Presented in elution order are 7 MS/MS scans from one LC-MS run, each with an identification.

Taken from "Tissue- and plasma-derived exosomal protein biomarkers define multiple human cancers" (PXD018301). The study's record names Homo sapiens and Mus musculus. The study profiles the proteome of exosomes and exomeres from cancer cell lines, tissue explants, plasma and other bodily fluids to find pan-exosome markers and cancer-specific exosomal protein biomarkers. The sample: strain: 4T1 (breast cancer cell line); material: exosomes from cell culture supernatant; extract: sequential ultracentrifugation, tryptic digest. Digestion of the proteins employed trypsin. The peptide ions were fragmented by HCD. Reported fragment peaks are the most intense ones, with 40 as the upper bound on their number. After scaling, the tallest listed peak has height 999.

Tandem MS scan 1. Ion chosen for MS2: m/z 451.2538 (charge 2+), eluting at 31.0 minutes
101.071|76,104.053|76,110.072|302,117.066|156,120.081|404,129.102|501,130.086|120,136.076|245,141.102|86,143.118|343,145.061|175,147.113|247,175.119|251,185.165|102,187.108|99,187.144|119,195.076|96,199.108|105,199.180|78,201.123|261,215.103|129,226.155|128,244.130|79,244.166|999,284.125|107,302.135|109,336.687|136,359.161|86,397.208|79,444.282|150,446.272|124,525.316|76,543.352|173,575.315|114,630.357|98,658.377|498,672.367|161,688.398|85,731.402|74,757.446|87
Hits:
- SGVDVSLPK (near certain, 99%)
Mods: none
Cleavages seen: 6 of 8
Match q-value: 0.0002
Protein: AHNAK nucleoprotein (Ahnak, E9Q616)
Identified fragments:
  117.066 a2
  129.102 y1-H2O
  130.086 y1-NH3
  145.061 b2
  147.113 y1
  226.155 y2-H2O
  244.130 b3
  244.166 y2
  284.125 int DVS-H2O
  302.135 int DVS
  444.282 y4
  543.352 y5
  658.377 y6
  757.446 y7

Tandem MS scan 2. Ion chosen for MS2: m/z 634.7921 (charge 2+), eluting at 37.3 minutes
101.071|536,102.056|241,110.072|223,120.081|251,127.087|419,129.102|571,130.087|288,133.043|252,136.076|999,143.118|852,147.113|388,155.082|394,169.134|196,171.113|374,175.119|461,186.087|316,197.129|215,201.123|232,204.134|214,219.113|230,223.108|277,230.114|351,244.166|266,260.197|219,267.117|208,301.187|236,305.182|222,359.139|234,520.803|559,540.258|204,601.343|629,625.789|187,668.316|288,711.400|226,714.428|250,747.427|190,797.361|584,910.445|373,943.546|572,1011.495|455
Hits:
- C(cam)PTLEQYAMR (near certain, 99%)
Mods: carbamidomethylation on C1
Cleavages seen: 6 of 9
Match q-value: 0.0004
Identified fragments:
  101.071 imm. Q
  102.056 imm. E
  133.043 a1
  136.076 imm. Y
  175.119 y1
  359.139 b3
  540.258 y4
  625.789 precursor-H2O 2+
  668.316 y5
  797.361 y6
  910.445 y7
  1011.495 y8

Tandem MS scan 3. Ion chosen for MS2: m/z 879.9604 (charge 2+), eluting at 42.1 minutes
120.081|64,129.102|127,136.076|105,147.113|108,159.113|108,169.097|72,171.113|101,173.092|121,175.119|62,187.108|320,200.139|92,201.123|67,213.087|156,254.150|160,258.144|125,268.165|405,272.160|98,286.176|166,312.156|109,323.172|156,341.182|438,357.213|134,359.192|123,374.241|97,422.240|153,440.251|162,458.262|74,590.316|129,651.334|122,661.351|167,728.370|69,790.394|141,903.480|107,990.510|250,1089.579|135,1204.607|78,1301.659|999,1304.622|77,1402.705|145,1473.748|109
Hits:
- VSVATPDVSLEASEGAVK (near certain, 99%)
Mods: none
Cleavages seen: 13 of 17
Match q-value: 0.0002
Protein: AHNAK nucleoprotein (Ahnak, E9Q616)
Identified fragments:
  129.102 y1-H2O
  147.113 y1
  159.113 a2
  169.097 b2-H2O
  171.113 int VA
  173.092 int AT
  187.108 b2
  201.123 int SL
  213.087 int PD
  254.150 int VAT-H2O
  258.144 int SVA
  268.165 b3-H2O
  272.160 int VAT
  286.176 b3
  312.156 int PDV
  357.213 b4
  359.192 int SVAT
  374.241 y4
  440.251 b5-H2O
  458.262 b5
  590.316 y6
  651.334 y13 2+
  661.351 y7
  728.370 y15-H2O 2+
  790.394 y8
  903.480 y9
  990.510 y10
  1089.579 y11
  1204.607 y12
  1301.659 y13
  1402.705 y14
  1473.748 y15

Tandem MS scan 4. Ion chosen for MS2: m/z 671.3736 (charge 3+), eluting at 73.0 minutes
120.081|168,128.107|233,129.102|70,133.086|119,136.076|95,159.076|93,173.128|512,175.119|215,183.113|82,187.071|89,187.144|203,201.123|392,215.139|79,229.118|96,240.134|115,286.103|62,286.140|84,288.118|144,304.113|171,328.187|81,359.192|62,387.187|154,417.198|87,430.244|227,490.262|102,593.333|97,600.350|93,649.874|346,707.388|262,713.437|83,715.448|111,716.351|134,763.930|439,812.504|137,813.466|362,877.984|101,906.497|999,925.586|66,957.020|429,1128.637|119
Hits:
- VTGEVLDILSRLPESVER (near certain, 99%)
Mods: none
Cleavages seen: 11 of 17
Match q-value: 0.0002
Protein: Flotillin-1 (Flot1, O08917)
Identified fragments:
  159.076 int TG
  173.128 a2
  175.119 y1
  183.113 b2-H2O
  187.071 int GE
  201.123 b2
  229.118 int EV
  240.134 b3-H2O
  286.140 int GEV
  288.118 int TGE
  328.187 int VLD
  359.192 a4
  387.187 b4
  490.262 y4
  593.333 y10 2+
  649.874 y11 2+
  707.388 y12 2+
  716.351 y6
  763.930 y13 2+
  813.466 y14 2+
  877.984 y15 2+
  906.497 y16 2+
  957.020 y17 2+

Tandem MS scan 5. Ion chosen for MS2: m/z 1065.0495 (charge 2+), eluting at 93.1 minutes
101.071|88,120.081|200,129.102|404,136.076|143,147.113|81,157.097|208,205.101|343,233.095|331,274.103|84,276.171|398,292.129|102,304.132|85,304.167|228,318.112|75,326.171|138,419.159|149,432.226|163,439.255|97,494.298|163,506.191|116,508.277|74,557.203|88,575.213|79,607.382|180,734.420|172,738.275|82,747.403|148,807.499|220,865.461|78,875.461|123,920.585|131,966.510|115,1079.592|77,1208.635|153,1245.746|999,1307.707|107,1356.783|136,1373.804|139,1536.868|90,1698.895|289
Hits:
- TMADSSYQPEVISILSFLK (near certain, 99%)
Mods: none
Cleavages seen: 12 of 18
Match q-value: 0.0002
Protein: Fermitin family homolog 1 (Fermt1, P59113)
Identified fragments:
  101.071 imm. Q
  120.081 imm. F
  129.102 y1-H2O
  136.076 imm. Y
  147.113 y1
  205.101 a2
  233.095 b2
  274.103 int ADS
  292.129 int YQ
  304.132 b3
  318.112 int MAD
  326.171 int PEV
  419.159 b4
  439.255 int PEVI
  494.298 y4
  506.191 b5
  575.213 b6-H2O
  607.382 y5
  738.275 b7-H2O
  807.499 y7
  920.585 y8
  1245.746 y11
  1356.783 y12-NH3
  1373.804 y12
  1536.868 y13

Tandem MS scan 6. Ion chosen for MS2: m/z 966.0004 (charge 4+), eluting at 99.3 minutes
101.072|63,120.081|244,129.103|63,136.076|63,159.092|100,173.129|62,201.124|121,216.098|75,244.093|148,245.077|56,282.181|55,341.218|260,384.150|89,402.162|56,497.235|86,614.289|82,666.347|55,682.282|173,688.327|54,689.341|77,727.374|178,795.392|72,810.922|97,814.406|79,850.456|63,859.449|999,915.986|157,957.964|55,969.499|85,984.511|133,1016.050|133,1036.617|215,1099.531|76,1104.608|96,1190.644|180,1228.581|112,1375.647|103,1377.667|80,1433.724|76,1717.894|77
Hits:
- DRNDLLSGIDEFLDQVTVLPPGEWDPSIRIEPPK (very likely, 90%)
Mods: none
Cleavages seen: 13 of 33
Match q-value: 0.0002
Identified fragments:
  101.072 imm. Q
  120.081 imm. F
  129.103 y1-H2O
  159.092 imm. W
  173.129 int LS-CO
  201.124 int LS
  216.098 int DQ-CO
  244.093 int DQ
  245.077 int DE
  341.218 y3
  614.289 b5
  682.282 int PPGEWD
  688.327 b12 2+
  727.374 b6
  810.922 y14 2+
  814.406 b7
  859.449 y15 2+
  915.986 y16 2+
  957.964 b17-NH3 2+
  984.511 b9
  1016.050 y18 2+
  1036.617 y9
  1099.531 b10
  1228.581 b11
  1375.647 b12
  1717.894 y15

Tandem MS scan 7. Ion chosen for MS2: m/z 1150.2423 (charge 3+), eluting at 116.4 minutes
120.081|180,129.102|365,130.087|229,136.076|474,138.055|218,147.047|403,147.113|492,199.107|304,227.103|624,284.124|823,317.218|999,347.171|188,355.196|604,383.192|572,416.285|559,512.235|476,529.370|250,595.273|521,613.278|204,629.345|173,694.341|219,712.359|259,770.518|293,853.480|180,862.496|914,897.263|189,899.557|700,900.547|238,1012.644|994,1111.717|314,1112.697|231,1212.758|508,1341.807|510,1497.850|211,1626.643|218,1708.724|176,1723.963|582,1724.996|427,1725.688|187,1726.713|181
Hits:
- LLSDSLTSDGDEDYDVPEGVETVIEQLLVGLK (very likely, 90%)
Mods: none
Cleavages seen: 13 of 31
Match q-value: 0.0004
Protein: Tubulin-specific chaperone D (Tbcd, Q8BYA0)
Identified fragments:
  129.102 y1-H2O
  130.087 y1-NH3
  136.076 imm. Y
  147.113 y1
  199.107 int PE-CO
  227.103 int PE
  284.124 int PEG
  317.218 y3
  383.192 int VPEG
  416.285 y4
  512.235 int PEGVE
  529.370 y5
  629.345 b6
  770.518 y7
  853.480 y16-H2O 2+
  862.496 y16 2+
  899.557 y8
  1012.644 y9
  1111.717 y10
  1212.758 y11
  1341.807 y12
  1626.643 b15
  1723.963 y16